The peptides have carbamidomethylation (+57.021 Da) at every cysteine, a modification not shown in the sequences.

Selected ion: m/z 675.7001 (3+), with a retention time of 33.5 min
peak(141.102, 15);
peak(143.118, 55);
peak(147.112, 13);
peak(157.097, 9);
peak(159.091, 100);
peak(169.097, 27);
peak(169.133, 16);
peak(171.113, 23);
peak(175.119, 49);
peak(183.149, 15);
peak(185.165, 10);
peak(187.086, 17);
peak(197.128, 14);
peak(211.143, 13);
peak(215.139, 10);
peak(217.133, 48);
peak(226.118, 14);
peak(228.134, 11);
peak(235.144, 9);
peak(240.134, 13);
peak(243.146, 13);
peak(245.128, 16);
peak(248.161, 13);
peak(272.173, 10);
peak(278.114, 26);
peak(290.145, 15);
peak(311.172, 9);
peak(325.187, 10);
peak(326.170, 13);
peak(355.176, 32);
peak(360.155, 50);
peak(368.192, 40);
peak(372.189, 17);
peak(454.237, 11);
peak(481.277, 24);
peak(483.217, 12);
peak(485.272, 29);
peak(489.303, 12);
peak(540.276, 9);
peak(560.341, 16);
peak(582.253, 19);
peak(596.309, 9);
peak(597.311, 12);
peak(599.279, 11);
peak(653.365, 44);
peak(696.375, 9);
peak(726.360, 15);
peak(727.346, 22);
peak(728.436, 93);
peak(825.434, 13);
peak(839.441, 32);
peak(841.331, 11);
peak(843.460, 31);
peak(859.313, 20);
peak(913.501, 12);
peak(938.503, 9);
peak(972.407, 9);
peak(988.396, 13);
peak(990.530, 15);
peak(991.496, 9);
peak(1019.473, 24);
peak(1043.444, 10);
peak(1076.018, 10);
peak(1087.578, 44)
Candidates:
  NKEIPAWVPFDPAAQITK: 0.99
Modifications: none
Theoretical neutral mass: 2024.0731 Da
Mass error: +2.6 ppm
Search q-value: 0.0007
Source protein: Zinc-alpha-2-glycoprotein (AZGP1, P25311)
Taxon: Homo sapiens
Peptide ends: one end was not made by the enzyme
Stretches of unproven order: N1-K2, P5-A6, P12-A13, Q15-I16
Marked peaks: 159.091 is W immonium, 728.436 is y7+, 360.155 is internal PFD, 1087.578 is y10+, 653.365 is b6+, 368.192 is internal PAAQ, 839.441 is b7+, 355.176 is internal PAW, 843.460 is y8+, 485.272 is b4+, 481.277 is internal PAAQI, 372.189 is b3+, 560.341 is y5+, 990.530 is y9+, 226.118 is b2-NH3+, 248.161 is y2+, 240.134 is internal PAA, 243.146 is b2+, 147.112 is y1+, 489.303 is y4+, 938.503 is b8+

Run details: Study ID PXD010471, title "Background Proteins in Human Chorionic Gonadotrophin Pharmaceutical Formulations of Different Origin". Organism of origin: Homo sapiens. Proteins were subjected to digestion with trypsin. Acquisition details: instrument Q Exactive, fragmentation HCD.